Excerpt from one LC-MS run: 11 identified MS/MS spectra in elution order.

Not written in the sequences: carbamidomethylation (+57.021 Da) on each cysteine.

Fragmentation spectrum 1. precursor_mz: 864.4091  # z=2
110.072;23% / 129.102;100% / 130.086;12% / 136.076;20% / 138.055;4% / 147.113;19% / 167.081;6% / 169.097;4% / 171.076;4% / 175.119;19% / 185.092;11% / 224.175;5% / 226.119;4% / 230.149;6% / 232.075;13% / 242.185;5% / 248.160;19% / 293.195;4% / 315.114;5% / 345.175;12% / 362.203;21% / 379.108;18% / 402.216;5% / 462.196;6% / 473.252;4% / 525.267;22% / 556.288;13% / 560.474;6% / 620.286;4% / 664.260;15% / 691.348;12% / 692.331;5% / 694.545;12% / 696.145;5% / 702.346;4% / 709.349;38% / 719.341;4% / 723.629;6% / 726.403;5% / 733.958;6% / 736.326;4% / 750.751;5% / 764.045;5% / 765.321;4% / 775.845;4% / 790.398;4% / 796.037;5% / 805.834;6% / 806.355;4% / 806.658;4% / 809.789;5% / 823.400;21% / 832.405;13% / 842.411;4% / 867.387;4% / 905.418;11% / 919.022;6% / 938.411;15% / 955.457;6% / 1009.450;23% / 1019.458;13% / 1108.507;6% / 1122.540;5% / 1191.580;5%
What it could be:
1) KLCAM[+15.9949]VADNPSYNTK	secure, 99%
Fragment annotation:
110.072;23% ? / 129.102;100% y1-H2O / 130.086;12% y1-NH3 / 136.076;20% imm(Y) / 138.055;4% ? / 147.113;19% y1 / 167.081;6% int PS-H2O / 169.097;4% ? / 171.076;4% ? / 175.119;19% ? / 185.092;11% int PS / 224.175;5% b2-H2O / 226.119;4% ? / 230.149;6% y2-H2O / 232.075;13% int CA / 242.185;5% b2 / 248.160;19% y2 / 293.195;4% ? / 315.114;5% ? / 345.175;12% y3-NH3 / 362.203;21% y3 / 379.108;18% int CAM[+15.9949] / 402.216;5% b3 / 462.196;6% int NPSY / 473.252;4% b4 / 525.267;22% y4 / 556.288;13% b5-CH4SO / 560.474;6% ? / 620.286;4% b5 / 664.260;15% ? / 691.348;12% y6-H2O / 692.331;5% y6-NH3 / 694.545;12% ? / 696.145;5% ? / 702.346;4% ? / 709.349;38% y6 / 719.341;4% ? / 723.629;6% ? / 726.403;5% ? / 733.958;6% ? / 736.326;4% ? / 750.751;5% ? / 764.045;5% ? / 765.321;4% ? / 775.845;4% ? / 790.398;4% b7 / 796.037;5% ? / 805.834;6% ? / 806.355;4% y7-NH3 / 806.658;4% ? / 809.789;5% ? / 823.400;21% y7 / 832.405;13% prec-CH4SO^2 / 842.411;4% ? / 867.387;4% ? / 905.418;11% b8 / 919.022;6% ? / 938.411;15% y8 / 955.457;6% b9-CH4SO / 1009.450;23% y9 / 1019.458;13% b9 / 1108.507;6% y10 / 1122.540;5% ? / 1191.580;5% ?

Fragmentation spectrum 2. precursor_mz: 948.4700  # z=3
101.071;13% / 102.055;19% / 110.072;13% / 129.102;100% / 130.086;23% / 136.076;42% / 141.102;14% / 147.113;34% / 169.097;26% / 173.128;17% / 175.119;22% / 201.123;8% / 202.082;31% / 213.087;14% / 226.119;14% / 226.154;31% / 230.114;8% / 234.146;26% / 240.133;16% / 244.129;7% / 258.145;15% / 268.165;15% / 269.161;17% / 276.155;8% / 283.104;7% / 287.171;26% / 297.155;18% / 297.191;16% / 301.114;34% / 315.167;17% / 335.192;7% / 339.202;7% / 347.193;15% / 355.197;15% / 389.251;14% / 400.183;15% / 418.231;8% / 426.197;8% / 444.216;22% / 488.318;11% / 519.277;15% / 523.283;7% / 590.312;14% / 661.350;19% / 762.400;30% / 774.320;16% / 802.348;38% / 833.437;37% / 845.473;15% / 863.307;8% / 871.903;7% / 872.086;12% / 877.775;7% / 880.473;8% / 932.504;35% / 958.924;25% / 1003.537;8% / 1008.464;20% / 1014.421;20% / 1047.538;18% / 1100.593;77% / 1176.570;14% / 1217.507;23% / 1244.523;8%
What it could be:
1) GGSLESDGCPKEPAKTQPAVATAATAAEK picked at isotope +1	probable, 90%
Fragment annotation:
101.071;13% imm(Q) / 102.055;19% imm(E) / 110.072;13% ? / 129.102;100% y1-H2O / 130.086;23% y1-NH3 / 136.076;42% ? / 141.102;14% ? / 147.113;34% y1 / 169.097;26% ? / 173.128;17% ? / 175.119;22% ? / 201.123;8% ? / 202.082;31% b3 / 213.087;14% ? / 226.119;14% int ATA-H2O / 226.154;31% ? / 230.114;8% ? / 234.146;26% ? / 240.133;16% ? / 244.129;7% int ATA / 258.145;15% y2-H2O / 268.165;15% int PAV / 269.161;17% ? / 276.155;8% y2 / 283.104;7% ? / 287.171;26% a4 / 297.155;18% b4-H2O / 297.191;16% int PAK / 301.114;34% ? / 315.167;17% b4 / 335.192;7% ? / 339.202;7% int PAVA / 347.193;15% y3 / 355.197;15% int PKE / 389.251;14% ? / 400.183;15% ? / 418.231;8% y4 / 426.197;8% b5-H2O / 444.216;22% ? / 488.318;11% ? / 519.277;15% y5 / 523.283;7% ? / 590.312;14% y6 / 661.350;19% y7 / 762.400;30% y8 / 774.320;16% ? / 802.348;38% ? / 833.437;37% y9 / 845.473;15% ? / 863.307;8% ? / 871.903;7% b17^2 / 872.086;12% ? / 877.775;7% ? / 880.473;8% ? / 932.504;35% y10 / 958.924;25% ? / 1003.537;8% y11 / 1008.464;20% ? / 1014.421;20% ? / 1047.538;18% ? / 1100.593;77% y12 / 1176.570;14% ? / 1217.507;23% b12 / 1244.523;8% ?

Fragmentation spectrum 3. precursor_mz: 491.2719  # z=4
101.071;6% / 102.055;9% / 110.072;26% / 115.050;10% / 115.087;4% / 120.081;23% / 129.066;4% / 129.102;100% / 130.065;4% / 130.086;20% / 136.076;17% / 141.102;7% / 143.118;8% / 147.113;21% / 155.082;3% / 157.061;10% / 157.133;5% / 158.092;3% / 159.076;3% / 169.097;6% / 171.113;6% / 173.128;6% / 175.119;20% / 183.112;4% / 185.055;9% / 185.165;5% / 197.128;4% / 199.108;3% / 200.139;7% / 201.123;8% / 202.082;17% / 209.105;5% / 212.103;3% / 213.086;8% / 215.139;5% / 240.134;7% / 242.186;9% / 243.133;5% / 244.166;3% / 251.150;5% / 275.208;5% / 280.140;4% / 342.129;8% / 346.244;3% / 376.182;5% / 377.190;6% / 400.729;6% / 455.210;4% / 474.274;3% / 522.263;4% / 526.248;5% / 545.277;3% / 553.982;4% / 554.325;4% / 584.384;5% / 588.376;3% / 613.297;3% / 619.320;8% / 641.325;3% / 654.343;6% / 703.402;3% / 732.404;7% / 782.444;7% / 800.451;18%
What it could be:
1) SNTPAAHLEIKPDELAKK	secure, 99%
Fragment annotation:
101.071;6% ? / 102.055;9% imm(E) / 110.072;26% imm(H) / 115.050;10% ? / 115.087;4% ? / 120.081;23% ? / 129.066;4% ? / 129.102;100% y1-H2O / 130.065;4% ? / 130.086;20% y1-NH3 / 136.076;17% ? / 141.102;7% ? / 143.118;8% ? / 147.113;21% y1 / 155.082;3% ? / 157.061;10% ? / 157.133;5% ? / 158.092;3% ? / 159.076;3% ? / 169.097;6% ? / 171.113;6% ? / 173.128;6% ? / 175.119;20% ? / 183.112;4% ? / 185.055;9% b2-NH3 / 185.165;5% ? / 197.128;4% ? / 199.108;3% ? / 200.139;7% ? / 201.123;8% ? / 202.082;17% b2 / 209.105;5% ? / 212.103;3% ? / 213.086;8% ? / 215.139;5% ? / 240.134;7% int PAA / 242.186;9% ? / 243.133;5% ? / 244.166;3% ? / 251.150;5% ? / 275.208;5% y2 / 280.140;4% int AAH / 342.129;8% int PDE / 346.244;3% y3 / 376.182;5% ? / 377.190;6% int PAAH / 400.729;6% y7^2 / 455.210;4% int PDEL / 474.274;3% y12^3 / 522.263;4% ? / 526.248;5% int PDELA / 545.277;3% ? / 553.982;4% y15^3 / 554.325;4% ? / 584.384;5% ? / 588.376;3% y5 / 613.297;3% ? / 619.320;8% int PAAHLE / 641.325;3% ? / 654.343;6% int PDELAK / 703.402;3% y6 / 732.404;7% ? / 782.444;7% y7-H2O / 800.451;18% y7

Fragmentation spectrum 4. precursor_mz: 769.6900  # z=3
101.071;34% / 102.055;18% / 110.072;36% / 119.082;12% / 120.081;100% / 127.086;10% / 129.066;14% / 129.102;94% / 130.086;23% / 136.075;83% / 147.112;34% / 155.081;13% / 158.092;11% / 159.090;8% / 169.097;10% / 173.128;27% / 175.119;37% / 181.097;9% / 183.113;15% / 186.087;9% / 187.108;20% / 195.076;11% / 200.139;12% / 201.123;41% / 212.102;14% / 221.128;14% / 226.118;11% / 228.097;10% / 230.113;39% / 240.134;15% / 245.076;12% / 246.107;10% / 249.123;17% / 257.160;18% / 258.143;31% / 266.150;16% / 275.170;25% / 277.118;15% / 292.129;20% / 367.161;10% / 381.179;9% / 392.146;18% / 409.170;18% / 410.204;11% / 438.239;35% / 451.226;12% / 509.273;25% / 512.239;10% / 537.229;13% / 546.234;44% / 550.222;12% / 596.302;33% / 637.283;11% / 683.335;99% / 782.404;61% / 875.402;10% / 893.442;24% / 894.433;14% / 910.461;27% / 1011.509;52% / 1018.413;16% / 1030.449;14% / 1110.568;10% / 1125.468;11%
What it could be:
1) [+42.0106]-M[+15.9949]DKNASTFEDVTQVSSAYQK	secure, 98%
Fragment annotation:
101.071;34% imm(Q) / 102.055;18% imm(E) / 110.072;36% ? / 119.082;12% ? / 120.081;100% imm(F) / 127.086;10% ? / 129.066;14% ? / 129.102;94% y1-H2O / 130.086;23% y1-NH3 / 136.075;83% imm(Y) / 147.112;34% y1 / 155.081;13% ? / 158.092;11% int NA-CO / 159.090;8% ? / 169.097;10% int VS-H2O / 173.128;27% int VT-CO / 175.119;37% ? / 181.097;9% ? / 183.113;15% int VT-H2O / 186.087;9% int NA / 187.108;20% int VS / 195.076;11% ? / 200.139;12% ? / 201.123;41% int VT / 212.102;14% int TQ-H2O / 221.128;14% int TF-CO / 226.118;11% ? / 228.097;10% int SSA-H2O / 230.113;39% int TQ / 240.134;15% ? / 245.076;12% int ED / 246.107;10% int SSA / 249.123;17% int TF / 257.160;18% y2-H2O / 258.143;31% y2-NH3 / 266.150;16% ? / 275.170;25% y2 / 277.118;15% int FE / 292.129;20% int YQ / 367.161;10% ? / 381.179;9% ? / 392.146;18% int FED / 409.170;18% int SSAY / 410.204;11% ? / 438.239;35% y3 / 451.226;12% ? / 509.273;25% y4 / 512.239;10% ? / 537.229;13% ? / 546.234;44% ? / 550.222;12% ? / 596.302;33% y5 / 637.283;11% ? / 683.335;99% y6 / 782.404;61% y7 / 875.402;10% ? / 893.442;24% y8-NH3 / 894.433;14% ? / 910.461;27% y8 / 1011.509;52% y9 / 1018.413;16% ? / 1030.449;14% ? / 1110.568;10% y10 / 1125.468;11% ?

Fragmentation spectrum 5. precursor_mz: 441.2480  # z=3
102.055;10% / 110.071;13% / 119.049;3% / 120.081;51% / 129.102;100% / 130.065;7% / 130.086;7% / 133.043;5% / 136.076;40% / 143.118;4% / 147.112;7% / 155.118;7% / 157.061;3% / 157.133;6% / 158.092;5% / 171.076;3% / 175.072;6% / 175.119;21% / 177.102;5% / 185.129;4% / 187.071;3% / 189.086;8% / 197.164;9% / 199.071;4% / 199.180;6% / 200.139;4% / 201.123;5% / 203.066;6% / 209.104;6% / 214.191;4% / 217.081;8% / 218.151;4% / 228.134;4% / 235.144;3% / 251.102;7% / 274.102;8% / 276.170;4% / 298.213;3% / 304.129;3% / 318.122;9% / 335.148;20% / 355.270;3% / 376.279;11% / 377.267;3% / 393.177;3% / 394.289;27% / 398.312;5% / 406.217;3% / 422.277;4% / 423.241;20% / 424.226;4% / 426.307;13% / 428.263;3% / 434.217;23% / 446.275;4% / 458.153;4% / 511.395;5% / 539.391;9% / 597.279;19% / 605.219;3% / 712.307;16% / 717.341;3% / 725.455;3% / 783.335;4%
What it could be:
1) KIIAIAN[+0.9840]YVCR	secure, 99%
Fragment annotation:
102.055;10% ? / 110.071;13% ? / 119.049;3% ? / 120.081;51% ? / 129.102;100% ? / 130.065;7% ? / 130.086;7% ? / 133.043;5% imm(C(cam)) / 136.076;40% imm(Y) / 143.118;4% ? / 147.112;7% ? / 155.118;7% ? / 157.061;3% ? / 157.133;6% ? / 158.092;5% y1-NH3 / 171.076;3% ? / 175.072;6% ? / 175.119;21% y1 / 177.102;5% ? / 185.129;4% ? / 187.071;3% ? / 189.086;8% ? / 197.164;9% ? / 199.071;4% ? / 199.180;6% ? / 200.139;4% ? / 201.123;5% ? / 203.066;6% ? / 209.104;6% ? / 214.191;4% a2 / 217.081;8% ? / 218.151;4% ? / 228.134;4% ? / 235.144;3% ? / 251.102;7% ? / 274.102;8% ? / 276.170;4% ? / 298.213;3% int IIA / 304.129;3% ? / 318.122;9% y2-NH3 / 335.148;20% y2 / 355.270;3% b3 / 376.279;11% ? / 377.267;3% ? / 393.177;3% ? / 394.289;27% ? / 398.312;5% a4 / 406.217;3% ? / 422.277;4% ? / 423.241;20% ? / 424.226;4% ? / 426.307;13% b4 / 428.263;3% ? / 434.217;23% y3 / 446.275;4% ? / 458.153;4% ? / 511.395;5% a5 / 539.391;9% b5 / 597.279;19% y4 / 605.219;3% ? / 712.307;16% y5 / 717.341;3% ? / 725.455;3% b7 / 783.335;4% ?

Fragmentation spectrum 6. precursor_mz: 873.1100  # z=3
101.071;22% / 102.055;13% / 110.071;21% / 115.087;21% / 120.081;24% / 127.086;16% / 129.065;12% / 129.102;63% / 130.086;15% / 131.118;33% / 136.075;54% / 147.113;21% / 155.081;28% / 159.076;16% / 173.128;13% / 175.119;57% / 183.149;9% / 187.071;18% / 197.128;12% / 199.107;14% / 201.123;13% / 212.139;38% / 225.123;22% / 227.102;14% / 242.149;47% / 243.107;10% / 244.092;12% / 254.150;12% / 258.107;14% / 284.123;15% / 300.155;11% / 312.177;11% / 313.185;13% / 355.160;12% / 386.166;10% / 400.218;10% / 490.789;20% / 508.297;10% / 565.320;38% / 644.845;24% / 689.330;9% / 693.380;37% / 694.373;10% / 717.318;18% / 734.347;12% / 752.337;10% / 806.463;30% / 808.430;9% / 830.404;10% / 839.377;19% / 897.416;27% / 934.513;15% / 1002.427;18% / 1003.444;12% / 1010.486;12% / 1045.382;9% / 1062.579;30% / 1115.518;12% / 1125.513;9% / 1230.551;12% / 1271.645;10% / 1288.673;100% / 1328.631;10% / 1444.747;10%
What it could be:
1) IQAGEIGEMKDGVPEGAQLQGPVHR picked at isotope +1	probable, 90%
Fragment annotation:
101.071;22% imm(Q) / 102.055;13% imm(E) / 110.071;21% imm(H) / 115.087;21% ? / 120.081;24% ? / 127.086;16% int GP-CO / 129.065;12% int AG / 129.102;63% ? / 130.086;15% ? / 131.118;33% ? / 136.075;54% ? / 147.113;21% ? / 155.081;28% int GP / 159.076;16% int GE-CO / 173.128;13% ? / 175.119;57% y1 / 183.149;9% ? / 187.071;18% int GE / 197.128;12% int VP / 199.107;14% int PE-CO / 201.123;13% ? / 212.139;38% ? / 225.123;22% b2-NH3 / 227.102;14% int PE / 242.149;47% b2 / 243.107;10% ? / 244.092;12% ? / 254.150;12% int GVP / 258.107;14% int AGE / 284.123;15% int PEG / 300.155;11% int GEI / 312.177;11% y2 / 313.185;13% b3 / 355.160;12% int PEGA / 386.166;10% int QAGE / 400.218;10% int KDGV / 490.789;20% ? / 508.297;10% y4 / 565.320;38% y5 / 644.845;24% y12^2 / 689.330;9% ? / 693.380;37% y6 / 694.373;10% y13^2 / 717.318;18% ? / 734.347;12% ? / 752.337;10% ? / 806.463;30% y7 / 808.430;9% ? / 830.404;10% ? / 839.377;19% ? / 897.416;27% b18-NH3^2 / 934.513;15% y8 / 1002.427;18% ? / 1003.444;12% ? / 1010.486;12% ? / 1045.382;9% ? / 1062.579;30% y10 / 1115.518;12% ? / 1125.513;9% ? / 1230.551;12% ? / 1271.645;10% y12-NH3 / 1288.673;100% y12 / 1328.631;10% b13 / 1444.747;10% y14

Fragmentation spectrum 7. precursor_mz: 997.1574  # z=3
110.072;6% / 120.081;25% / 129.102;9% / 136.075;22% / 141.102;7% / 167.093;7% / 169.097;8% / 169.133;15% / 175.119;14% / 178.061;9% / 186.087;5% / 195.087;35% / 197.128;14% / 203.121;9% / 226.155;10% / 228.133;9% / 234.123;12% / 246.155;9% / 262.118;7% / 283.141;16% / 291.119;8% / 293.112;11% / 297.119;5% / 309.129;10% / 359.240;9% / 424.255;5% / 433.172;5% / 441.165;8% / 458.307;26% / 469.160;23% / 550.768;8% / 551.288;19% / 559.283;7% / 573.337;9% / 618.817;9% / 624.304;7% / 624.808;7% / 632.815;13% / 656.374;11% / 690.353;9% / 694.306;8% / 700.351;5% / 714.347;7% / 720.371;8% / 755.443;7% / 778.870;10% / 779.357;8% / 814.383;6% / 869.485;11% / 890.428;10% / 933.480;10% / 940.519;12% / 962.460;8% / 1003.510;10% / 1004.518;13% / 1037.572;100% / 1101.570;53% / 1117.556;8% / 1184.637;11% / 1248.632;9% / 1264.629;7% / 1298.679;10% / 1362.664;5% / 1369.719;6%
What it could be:
1) GHNCPKPVLNFYEANFPANVM[+15.9949]DVIAR	secure, 99%
Fragment annotation:
110.072;6% imm(H) / 120.081;25% imm(F) / 129.102;9% ? / 136.075;22% imm(Y) / 141.102;7% int PA-CO / 167.093;7% a2 / 169.097;8% int PA / 169.133;15% int PV-CO / 175.119;14% y1 / 178.061;9% ? / 186.087;5% int AN / 195.087;35% b2 / 197.128;14% int PV / 203.121;9% ? / 226.155;10% int PK / 228.133;9% int LN / 234.123;12% int NF-CO / 246.155;9% y2 / 262.118;7% int NF / 283.141;16% int PAN / 291.119;8% b3-H2O / 293.112;11% int YE / 297.119;5% ? / 309.129;10% b3 / 359.240;9% y3 / 424.255;5% int PVLN / 433.172;5% ? / 441.165;8% a4 / 458.307;26% y4 / 469.160;23% b4 / 550.768;8% b10-NH3^2 / 551.288;19% y10^2 / 559.283;7% b10^2 / 573.337;9% y5 / 618.817;9% ? / 624.304;7% b11-NH3^2 / 624.808;7% b11-NH3^2 13C / 632.815;13% b11^2 / 656.374;11% y6-CH4SO / 690.353;9% ? / 694.306;8% b6 / 700.351;5% ? / 714.347;7% b12^2 / 720.371;8% y6 / 755.443;7% y7-CH4SO / 778.870;10% b13^2 / 779.357;8% ? / 814.383;6% b14^2 / 869.485;11% y8-CH4SO / 890.428;10% b8 / 933.480;10% y8 / 940.519;12% y9-CH4SO / 962.460;8% ? / 1003.510;10% b9 / 1004.518;13% y9 / 1037.572;100% y10-CH4SO / 1101.570;53% y10 / 1117.556;8% b10 / 1184.637;11% y11-CH4SO / 1248.632;9% y11 / 1264.629;7% b11 / 1298.679;10% y12-CH4SO / 1362.664;5% ? / 1369.719;6% y13-CH4SO

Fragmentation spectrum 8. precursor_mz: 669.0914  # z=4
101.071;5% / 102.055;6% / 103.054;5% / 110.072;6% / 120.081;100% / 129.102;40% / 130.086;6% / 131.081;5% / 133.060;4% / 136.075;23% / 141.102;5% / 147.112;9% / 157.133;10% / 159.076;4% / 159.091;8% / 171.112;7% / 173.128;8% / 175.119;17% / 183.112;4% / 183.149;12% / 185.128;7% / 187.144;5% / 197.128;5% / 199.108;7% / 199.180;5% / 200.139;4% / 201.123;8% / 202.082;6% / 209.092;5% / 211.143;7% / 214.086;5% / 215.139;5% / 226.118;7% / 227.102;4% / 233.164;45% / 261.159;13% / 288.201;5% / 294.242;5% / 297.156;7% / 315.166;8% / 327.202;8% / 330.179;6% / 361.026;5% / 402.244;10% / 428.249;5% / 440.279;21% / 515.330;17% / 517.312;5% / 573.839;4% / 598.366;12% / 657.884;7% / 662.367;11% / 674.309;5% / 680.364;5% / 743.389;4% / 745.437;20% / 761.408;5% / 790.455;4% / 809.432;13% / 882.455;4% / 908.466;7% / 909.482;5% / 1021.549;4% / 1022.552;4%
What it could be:
1) FISAPTKTPDKMGFDEVFM[+15.9949]INLR	probable, 90%
Fragment annotation:
101.071;5% ? / 102.055;6% imm(E) / 103.054;5% ? / 110.072;6% ? / 120.081;100% imm(F) / 129.102;40% ? / 130.086;6% ? / 131.081;5% int SA-CO / 133.060;4% ? / 136.075;23% ? / 141.102;5% ? / 147.112;9% ? / 157.133;10% ? / 159.076;4% int SA / 159.091;8% ? / 171.112;7% int PT-CO / 173.128;8% int IS-CO / 175.119;17% y1 / 183.112;4% int IS-H2O / 183.149;12% ? / 185.128;7% ? / 187.144;5% ? / 197.128;5% ? / 199.108;7% int PT / 199.180;5% ? / 200.139;4% ? / 201.123;8% int IS / 202.082;6% ? / 209.092;5% ? / 211.143;7% ? / 214.086;5% ? / 215.139;5% ? / 226.118;7% ? / 227.102;4% ? / 233.164;45% a2 / 261.159;13% b2 / 288.201;5% y2 / 294.242;5% ? / 297.156;7% ? / 315.166;8% ? / 327.202;8% int PTK / 330.179;6% b3-H2O / 361.026;5% ? / 402.244;10% y3 / 428.249;5% int PTKT / 440.279;21% ? / 515.330;17% y4 / 517.312;5% ? / 573.839;4% ? / 598.366;12% y5-CH4SO / 657.884;7% ? / 662.367;11% y5 / 674.309;5% ? / 680.364;5% ? / 743.389;4% ? / 745.437;20% y6-CH4SO / 761.408;5% ? / 790.455;4% ? / 809.432;13% y6 / 882.455;4% ? / 908.466;7% ? / 909.482;5% ? / 1021.549;4% ? / 1022.552;4% ?

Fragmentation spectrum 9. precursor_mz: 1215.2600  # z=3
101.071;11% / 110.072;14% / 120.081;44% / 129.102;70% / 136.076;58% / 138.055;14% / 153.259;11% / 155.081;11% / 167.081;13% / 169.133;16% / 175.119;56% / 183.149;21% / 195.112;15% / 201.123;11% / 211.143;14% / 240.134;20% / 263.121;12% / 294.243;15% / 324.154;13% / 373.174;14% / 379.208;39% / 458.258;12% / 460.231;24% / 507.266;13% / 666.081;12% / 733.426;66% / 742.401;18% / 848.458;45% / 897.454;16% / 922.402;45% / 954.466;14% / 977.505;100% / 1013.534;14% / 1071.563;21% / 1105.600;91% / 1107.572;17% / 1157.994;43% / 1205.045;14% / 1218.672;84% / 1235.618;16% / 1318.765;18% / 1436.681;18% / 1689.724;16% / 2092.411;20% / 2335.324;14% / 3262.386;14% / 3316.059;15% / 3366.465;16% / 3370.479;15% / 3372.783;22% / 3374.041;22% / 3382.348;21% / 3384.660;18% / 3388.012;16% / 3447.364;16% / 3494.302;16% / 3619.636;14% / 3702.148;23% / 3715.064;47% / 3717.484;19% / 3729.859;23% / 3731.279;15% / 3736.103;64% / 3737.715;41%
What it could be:
1) KEDIQKETVYCLNDDDETEVLKEDIIQGFR picked at isotope +1	probable, 90%
Fragment annotation:
101.071;11% imm(Q) / 110.072;14% ? / 120.081;44% imm(F) / 129.102;70% ? / 136.076;58% imm(Y) / 138.055;14% ? / 153.259;11% ? / 155.081;11% ? / 167.081;13% ? / 169.133;16% ? / 175.119;56% y1 / 183.149;21% ? / 195.112;15% ? / 201.123;11% int TV / 211.143;14% ? / 240.134;20% b2-H2O / 263.121;12% ? / 294.243;15% ? / 324.154;13% ? / 373.174;14% b3 / 379.208;39% y3 / 458.258;12% int KETV / 460.231;24% ? / 507.266;13% y4 / 666.081;12% ? / 733.426;66% y6 / 742.401;18% b6 / 848.458;45% y7 / 897.454;16% ? / 922.402;45% ? / 954.466;14% ? / 977.505;100% y8 / 1013.534;14% ? / 1071.563;21% b9 / 1105.600;91% y9 / 1107.572;17% ? / 1157.994;43% ? / 1205.045;14% y20^2 / 1218.672;84% y10 / 1235.618;16% ? / 1318.765;18% ? / 1436.681;18% ? / 1689.724;16% ? / 2092.411;20% ? / 2335.324;14% ? / 3262.386;14% ? / 3316.059;15% ? / 3366.465;16% ? / 3370.479;15% ? / 3372.783;22% ? / 3374.041;22% ? / 3382.348;21% ? / 3384.660;18% ? / 3388.012;16% ? / 3447.364;16% ? / 3494.302;16% ? / 3619.636;14% ? / 3702.148;23% ? / 3715.064;47% ? / 3717.484;19% ? / 3729.859;23% ? / 3731.279;15% ? / 3736.103;64% ? / 3737.715;41% ?

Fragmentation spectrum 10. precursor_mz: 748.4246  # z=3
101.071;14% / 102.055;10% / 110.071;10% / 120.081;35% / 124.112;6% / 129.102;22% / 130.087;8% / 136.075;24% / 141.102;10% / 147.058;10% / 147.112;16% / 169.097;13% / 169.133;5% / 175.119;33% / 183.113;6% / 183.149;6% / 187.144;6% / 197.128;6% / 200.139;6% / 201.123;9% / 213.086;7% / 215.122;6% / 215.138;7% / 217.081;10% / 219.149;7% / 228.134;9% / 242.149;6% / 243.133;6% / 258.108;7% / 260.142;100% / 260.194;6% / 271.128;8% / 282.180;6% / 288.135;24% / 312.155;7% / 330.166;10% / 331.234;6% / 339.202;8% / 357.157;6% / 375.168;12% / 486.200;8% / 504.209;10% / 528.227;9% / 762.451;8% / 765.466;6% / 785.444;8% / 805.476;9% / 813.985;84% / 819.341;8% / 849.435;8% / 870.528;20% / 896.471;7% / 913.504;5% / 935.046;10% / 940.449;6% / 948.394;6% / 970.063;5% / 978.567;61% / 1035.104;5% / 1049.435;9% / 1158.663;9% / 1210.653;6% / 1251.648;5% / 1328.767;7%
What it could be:
1) [+43.0058]-MLSELPALGISGIRPTYILR	probable, 90%
Fragment annotation:
101.071;14% ? / 102.055;10% imm(E) / 110.071;10% ? / 120.081;35% ? / 124.112;6% ? / 129.102;22% ? / 130.087;8% ? / 136.075;24% imm(Y) / 141.102;10% int PA-CO / 147.058;10% a1 / 147.112;16% ? / 169.097;13% int PA / 169.133;5% ? / 175.119;33% y1 / 183.113;6% int LS-H2O / 183.149;6% ? / 187.144;6% ? / 197.128;6% ? / 200.139;6% ? / 201.123;9% int LS / 213.086;7% ? / 215.122;6% ? / 215.138;7% int EL-CO / 217.081;10% int SE / 219.149;7% ? / 228.134;9% ? / 242.149;6% int ALG / 243.133;6% int EL / 258.108;7% ? / 260.142;100% a2 / 260.194;6% ? / 271.128;8% ? / 282.180;6% int LPA / 288.135;24% b2 / 312.155;7% int LSE-H2O / 330.166;10% int LSE / 331.234;6% ? / 339.202;8% int PALG / 357.157;6% b3-H2O / 375.168;12% b3 / 486.200;8% b4-H2O / 504.209;10% b4 / 528.227;9% ? / 762.451;8% y6 / 765.466;6% y14^2 / 785.444;8% ? / 805.476;9% y15-NH3^2 / 813.985;84% y15^2 / 819.341;8% ? / 849.435;8% ? / 870.528;20% y16^2 / 896.471;7% ? / 913.504;5% ? / 935.046;10% y17^2 / 940.449;6% ? / 948.394;6% ? / 970.063;5% y18-NH3^2 / 978.567;61% y18^2 / 1035.104;5% y19^2 / 1049.435;9% ? / 1158.663;9% y10-NH3 / 1210.653;6% ? / 1251.648;5% ? / 1328.767;7% y12-NH3

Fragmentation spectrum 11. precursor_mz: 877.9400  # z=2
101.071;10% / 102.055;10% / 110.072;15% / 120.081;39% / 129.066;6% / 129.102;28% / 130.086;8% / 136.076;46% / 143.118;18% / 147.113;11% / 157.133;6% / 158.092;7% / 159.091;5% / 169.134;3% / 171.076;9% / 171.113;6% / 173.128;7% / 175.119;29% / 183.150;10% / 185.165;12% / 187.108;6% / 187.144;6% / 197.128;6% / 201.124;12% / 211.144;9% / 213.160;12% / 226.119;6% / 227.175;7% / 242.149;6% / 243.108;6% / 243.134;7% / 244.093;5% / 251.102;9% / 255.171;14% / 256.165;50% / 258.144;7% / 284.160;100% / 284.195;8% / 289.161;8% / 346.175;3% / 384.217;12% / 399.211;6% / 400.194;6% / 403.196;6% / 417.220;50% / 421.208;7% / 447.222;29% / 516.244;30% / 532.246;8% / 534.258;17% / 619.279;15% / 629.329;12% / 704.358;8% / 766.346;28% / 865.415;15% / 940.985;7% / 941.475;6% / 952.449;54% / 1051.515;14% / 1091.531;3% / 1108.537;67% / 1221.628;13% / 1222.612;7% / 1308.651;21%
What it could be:
1) [+42.0106]-AGLYSLGVSVFSDQGGR	secure, 99%
Fragment annotation:
101.071;10% imm(Q) / 102.055;10% ? / 110.072;15% ? / 120.081;39% imm(F) / 129.066;6% ? / 129.102;28% ? / 130.086;8% ? / 136.076;46% imm(Y) / 143.118;18% int GL-CO / 147.113;11% ? / 157.133;6% ? / 158.092;7% y1-NH3 / 159.091;5% ? / 169.134;3% ? / 171.076;9% b2 / 171.113;6% int GL / 173.128;7% int SL-CO / 175.119;29% y1 / 183.150;10% ? / 185.165;12% ? / 187.108;6% int VS / 187.144;6% ? / 197.128;6% ? / 201.124;12% int SL / 211.144;9% ? / 213.160;12% ? / 226.119;6% ? / 227.175;7% ? / 242.149;6% ? / 243.108;6% int QGG / 243.134;7% ? / 244.093;5% int DQ / 251.102;9% int YS / 255.171;14% ? / 256.165;50% a3 / 258.144;7% int SLG / 284.160;100% b3 / 284.195;8% ? / 289.161;8% y3 / 346.175;3% ? / 384.217;12% ? / 399.211;6% y4-H2O / 400.194;6% y4-NH3 / 403.196;6% ? / 417.220;50% y4 / 421.208;7% int GLYS / 447.222;29% b4 / 516.244;30% b5-H2O / 532.246;8% y5 / 534.258;17% b5 / 619.279;15% y6 / 629.329;12% b6-H2O / 704.358;8% b7 / 766.346;28% y7 / 865.415;15% y8 / 940.985;7% ? / 941.475;6% ? / 952.449;54% y9 / 1051.515;14% y10 / 1091.531;3% ? / 1108.537;67% y11 / 1221.628;13% y12 / 1222.612;7% ? / 1308.651;21% y13

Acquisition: Organism of origin: Homo sapiens. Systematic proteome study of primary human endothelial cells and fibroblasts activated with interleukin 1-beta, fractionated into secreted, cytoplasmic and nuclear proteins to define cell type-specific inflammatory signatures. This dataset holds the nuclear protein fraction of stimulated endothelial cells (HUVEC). Sample conditions: strain: HUVEC (primary human umbilical vein endothelial cells); material: endothelial cells; treatment: interleukin 1-beta; extract: nuclear protein fraction; method: label-free DDA, Q Exactive. The protease here was trypsin. Fragmentation was carried out by HCD.